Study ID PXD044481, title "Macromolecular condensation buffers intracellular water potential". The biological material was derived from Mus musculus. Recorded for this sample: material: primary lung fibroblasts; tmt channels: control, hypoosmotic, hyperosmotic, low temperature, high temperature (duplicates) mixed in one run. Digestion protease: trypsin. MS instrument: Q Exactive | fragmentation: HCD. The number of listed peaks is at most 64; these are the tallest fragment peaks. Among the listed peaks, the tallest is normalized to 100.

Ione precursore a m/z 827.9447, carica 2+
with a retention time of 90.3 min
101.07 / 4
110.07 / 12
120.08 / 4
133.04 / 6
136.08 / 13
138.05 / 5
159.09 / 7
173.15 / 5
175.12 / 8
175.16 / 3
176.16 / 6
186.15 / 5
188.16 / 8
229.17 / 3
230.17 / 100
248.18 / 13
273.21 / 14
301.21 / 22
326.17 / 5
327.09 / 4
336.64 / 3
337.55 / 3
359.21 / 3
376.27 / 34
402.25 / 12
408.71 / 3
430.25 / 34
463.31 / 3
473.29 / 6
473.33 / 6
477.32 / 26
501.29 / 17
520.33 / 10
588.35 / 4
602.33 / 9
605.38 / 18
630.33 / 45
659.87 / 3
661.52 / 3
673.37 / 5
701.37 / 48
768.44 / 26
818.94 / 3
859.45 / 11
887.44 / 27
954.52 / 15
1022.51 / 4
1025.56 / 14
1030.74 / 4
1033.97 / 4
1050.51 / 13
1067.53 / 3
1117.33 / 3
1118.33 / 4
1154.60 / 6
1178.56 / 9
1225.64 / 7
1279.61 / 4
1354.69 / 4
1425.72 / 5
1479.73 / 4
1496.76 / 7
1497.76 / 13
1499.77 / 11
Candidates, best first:
1. [TMT6plex]-AEAEAWYQTK[TMT6plex], probability 0.99
Modified residues: a TMT 6/10/11-plex tag on the N-terminus and a TMT 6/10/11-plex tag on K10; Chemical formula: C70[13C]8H117N15[15N]2O22; Calculated monoisotopic mass: 1653.8768 Da; Precursor error: -1.2 ppm; Bond coverage: 9 of 9; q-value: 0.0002; Protein match: Keratin, type II cytoskeletal 7 (Krt7, Q9DCV7); Residues: 271-280; Taxon: Mus musculus; Neutral mass: 1653.875 Da; Stretches of unproven order: none
Fragment annotation:
376.27,y_1
477.32,y_2
605.38,y_3
768.44,y_4
954.52,y_5
1025.56,y_6
1154.60,y_7
1225.64,y_8
1354.69,y_9
301.21,b_1
430.25,b_2
501.29,b_3
630.33,b_4
701.37,b_5
887.44,b_6
1050.51,b_7
1178.56,b_8
1279.61,b_9
588.35,y_3-NH3
273.21,a_1
402.25,a_2
473.29,a_3
602.33,a_4
673.37,a_5
859.45,a_6
1022.51,a_7
818.94,precursor-H2O 2+
101.07,immonium Q
136.08,immonium Y
159.09,immonium W
230.17,intact tag